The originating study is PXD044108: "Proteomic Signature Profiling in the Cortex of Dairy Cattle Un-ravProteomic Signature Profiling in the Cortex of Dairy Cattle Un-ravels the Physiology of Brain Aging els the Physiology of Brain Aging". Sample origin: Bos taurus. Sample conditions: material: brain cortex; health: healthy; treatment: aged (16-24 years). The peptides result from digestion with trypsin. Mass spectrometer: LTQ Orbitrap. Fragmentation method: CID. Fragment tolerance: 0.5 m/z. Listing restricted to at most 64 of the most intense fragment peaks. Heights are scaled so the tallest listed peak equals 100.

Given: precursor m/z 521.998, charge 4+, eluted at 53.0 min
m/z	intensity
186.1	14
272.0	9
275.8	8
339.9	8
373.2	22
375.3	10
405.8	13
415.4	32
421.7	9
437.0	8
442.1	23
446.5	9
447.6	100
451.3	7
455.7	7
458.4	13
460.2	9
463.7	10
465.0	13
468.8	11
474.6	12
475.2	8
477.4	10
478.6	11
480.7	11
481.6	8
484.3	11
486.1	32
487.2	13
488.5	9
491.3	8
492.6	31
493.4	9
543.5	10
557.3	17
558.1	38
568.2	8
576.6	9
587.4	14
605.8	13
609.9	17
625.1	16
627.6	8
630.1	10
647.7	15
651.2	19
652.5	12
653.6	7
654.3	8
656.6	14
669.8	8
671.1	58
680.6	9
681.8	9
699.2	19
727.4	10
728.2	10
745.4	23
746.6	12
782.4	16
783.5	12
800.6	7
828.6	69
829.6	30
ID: LRDAC(+57.02)EPESGPEPC(+57.02)GVRR
Confidence in the match: 0.99
Modifications: carbamidomethylation on C5 and carbamidomethylation on C14 | Elemental formula: C83H137N29O30S2 | From protein: Bassoon presynaptic cytomatrix protein (BSN, E1BMN9) | Location: 2547-2564 | Taxon: Bos taurus
Ion assignments:
| m/z | ion |
|---|---|
| 415.4 | y11³⁺ |
| 447.6 | y12³⁺ |
| 486.1 | y8²⁺ or b8²⁺ |
| 558.1 | y10²⁺ |
| 671.1 | y12²⁺ |
| 727.4 | b6-H2O or y6-NH3 |
| 745.4 | b6 |
| 746.6 | b6 M+1 |
| 828.6 | b15²⁺ |